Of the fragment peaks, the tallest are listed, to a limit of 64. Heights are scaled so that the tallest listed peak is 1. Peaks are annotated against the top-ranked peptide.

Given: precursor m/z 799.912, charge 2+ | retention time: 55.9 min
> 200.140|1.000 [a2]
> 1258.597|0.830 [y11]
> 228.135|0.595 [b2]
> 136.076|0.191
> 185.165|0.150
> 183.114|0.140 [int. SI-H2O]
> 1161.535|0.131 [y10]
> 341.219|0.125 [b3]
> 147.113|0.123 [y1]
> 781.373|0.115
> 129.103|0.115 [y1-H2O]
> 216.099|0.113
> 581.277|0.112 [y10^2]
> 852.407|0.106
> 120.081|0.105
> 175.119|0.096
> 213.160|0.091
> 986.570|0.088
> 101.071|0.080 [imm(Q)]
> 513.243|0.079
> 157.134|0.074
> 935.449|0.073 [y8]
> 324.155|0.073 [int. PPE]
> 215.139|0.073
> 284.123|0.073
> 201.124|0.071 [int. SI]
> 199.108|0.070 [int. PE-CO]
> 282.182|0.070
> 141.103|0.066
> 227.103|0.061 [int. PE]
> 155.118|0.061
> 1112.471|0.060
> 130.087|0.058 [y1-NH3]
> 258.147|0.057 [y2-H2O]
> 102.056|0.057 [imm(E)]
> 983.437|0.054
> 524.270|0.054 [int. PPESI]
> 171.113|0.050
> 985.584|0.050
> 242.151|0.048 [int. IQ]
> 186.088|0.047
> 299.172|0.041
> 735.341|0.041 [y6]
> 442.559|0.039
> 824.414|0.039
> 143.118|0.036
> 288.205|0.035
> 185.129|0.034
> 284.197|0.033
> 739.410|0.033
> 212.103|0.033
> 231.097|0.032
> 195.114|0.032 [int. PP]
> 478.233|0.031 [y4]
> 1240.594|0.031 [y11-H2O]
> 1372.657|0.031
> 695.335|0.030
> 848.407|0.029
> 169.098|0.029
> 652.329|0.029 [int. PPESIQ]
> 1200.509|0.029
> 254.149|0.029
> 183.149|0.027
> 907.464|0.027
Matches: {"NIIPPESIQEAMEK": "99%"}
Mods: none
Theoretical neutral mass: 1597.8022 Da
From protein: Protein QmcA (HMPREF9195_01783, A0AA87TEC0)
Precursor neutral mass: 1597.809 Da
Stretches of unproven order: N1-I2, P5-E6, S7-I8, Q9-E10, A11-E13

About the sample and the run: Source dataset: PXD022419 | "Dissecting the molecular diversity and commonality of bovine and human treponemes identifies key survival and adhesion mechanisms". The sample: organism: Treponema sp. T19; material: cell pellet. The proteins had been digested by trypsin. These spectra were measured on Q Exactive.